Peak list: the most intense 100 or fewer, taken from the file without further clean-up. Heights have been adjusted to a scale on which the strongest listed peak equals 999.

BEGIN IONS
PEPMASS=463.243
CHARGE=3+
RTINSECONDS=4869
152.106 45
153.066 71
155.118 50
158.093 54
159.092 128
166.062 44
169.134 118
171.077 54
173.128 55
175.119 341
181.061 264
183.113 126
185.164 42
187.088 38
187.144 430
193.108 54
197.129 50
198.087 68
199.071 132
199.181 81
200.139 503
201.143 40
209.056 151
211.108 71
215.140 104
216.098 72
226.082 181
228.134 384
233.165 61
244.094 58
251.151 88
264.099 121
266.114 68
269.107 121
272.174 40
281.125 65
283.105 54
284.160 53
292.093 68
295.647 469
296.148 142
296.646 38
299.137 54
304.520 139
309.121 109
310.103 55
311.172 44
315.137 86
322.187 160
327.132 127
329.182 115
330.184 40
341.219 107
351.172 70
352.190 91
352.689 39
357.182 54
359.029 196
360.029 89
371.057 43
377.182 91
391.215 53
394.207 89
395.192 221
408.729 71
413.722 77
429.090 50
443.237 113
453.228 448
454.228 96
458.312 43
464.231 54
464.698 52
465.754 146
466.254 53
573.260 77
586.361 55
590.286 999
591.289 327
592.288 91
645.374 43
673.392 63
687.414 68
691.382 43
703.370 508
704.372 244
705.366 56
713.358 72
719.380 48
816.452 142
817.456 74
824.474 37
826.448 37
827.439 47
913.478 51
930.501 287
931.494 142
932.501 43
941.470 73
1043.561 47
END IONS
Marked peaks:
- 158.09: y1-NH3
- 175.12: y1
- 187.14: TI-CO internal
- 197.13: TI-H2O internal
- 200.14: IN-CO internal
- 201.14: IN-CO internal iso1
- 215.14: TI internal
- 216.10: a2
- 226.08: b2-H2O
- 228.13: IN internal
- 244.09: b2
- 251.15: IH internal
- 269.11: HM internal
- 295.65: y4^2+
- 296.15: y4^2+ iso1
- 296.65: y4^2+ iso2
- 311.17: NTI-H2O internal
- 322.19: y2
- 327.13: b3-H2O
- 329.18: NTI internal
- 330.18: NTI internal iso1
- 341.22: INL internal
- 352.19: y5^2+
- 352.69: y5^2+ iso1
- 408.73: y6^2+
- 453.23: y3
- 454.23: y3 iso1
- 465.75: y7^2+
- 466.25: y7^2+ iso1
- 573.26: y4-NH3
- 590.29: y4
- 591.29: y4 iso1
- 592.29: y4 iso2
- 703.37: y5
- 704.37: y5 iso1
- 816.45: y6
- 817.46: y6 iso1
- 913.48: y7-NH3
- 930.50: y7
Candidates, best first:
1. ENTINLIHMFR [firm]
Monoisotopic mass: 1386.7078 Da
Observed mass: 1386.707 Da
Order not shown by the fragments: E1-N2, T3-I4

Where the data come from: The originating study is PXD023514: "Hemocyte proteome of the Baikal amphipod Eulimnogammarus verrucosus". Experimental condition: organism: Eulimnogammarus verrucosus; material: hemocytes. Protease for the digest: trypsin. MS instrument: Q Exactive.